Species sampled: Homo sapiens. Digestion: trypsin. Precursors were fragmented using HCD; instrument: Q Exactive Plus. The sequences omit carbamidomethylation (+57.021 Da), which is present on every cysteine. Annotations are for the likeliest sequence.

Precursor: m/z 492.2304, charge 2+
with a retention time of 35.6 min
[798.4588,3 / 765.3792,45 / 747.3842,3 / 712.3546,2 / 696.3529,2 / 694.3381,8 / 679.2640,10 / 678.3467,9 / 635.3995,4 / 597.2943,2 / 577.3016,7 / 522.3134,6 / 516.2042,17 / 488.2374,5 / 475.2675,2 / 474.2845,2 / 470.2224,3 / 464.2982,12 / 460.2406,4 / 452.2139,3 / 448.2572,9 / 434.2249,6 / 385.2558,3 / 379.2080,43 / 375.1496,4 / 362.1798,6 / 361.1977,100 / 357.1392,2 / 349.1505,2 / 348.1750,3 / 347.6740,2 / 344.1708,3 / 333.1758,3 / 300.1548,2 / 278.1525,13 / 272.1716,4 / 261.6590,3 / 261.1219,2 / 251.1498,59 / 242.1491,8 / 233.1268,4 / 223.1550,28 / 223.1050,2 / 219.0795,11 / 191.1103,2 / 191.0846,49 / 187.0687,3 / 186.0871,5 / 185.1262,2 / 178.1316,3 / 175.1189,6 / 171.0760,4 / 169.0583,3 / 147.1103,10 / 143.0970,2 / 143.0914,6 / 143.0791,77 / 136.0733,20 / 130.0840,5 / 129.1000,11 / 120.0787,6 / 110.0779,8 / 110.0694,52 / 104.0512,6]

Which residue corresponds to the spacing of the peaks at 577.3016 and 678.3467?
Gap: 101.0451 | Match: threonine (T) | Residue mass: 101.0477

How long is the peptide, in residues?
Residues: 9.

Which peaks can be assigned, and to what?
104.0512 = immonium M, 130.0840 = y1-NH3, 147.1103 = y1, 191.0846 = a2, 219.0795 = b2, 278.1525 = y2, 300.1548 = EGL internal, 375.1496 = STEG internal, 448.2572 = y4, 577.3016 = y5, 678.3467 = y6, 765.3792 = y7

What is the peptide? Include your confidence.
SMSTEGLMK, 0.99

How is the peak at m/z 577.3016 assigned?
At m/z 577.3016 the ion is y5, which denotes the last 5 residues (EGLMK), charge 1+.

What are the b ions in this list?
b2.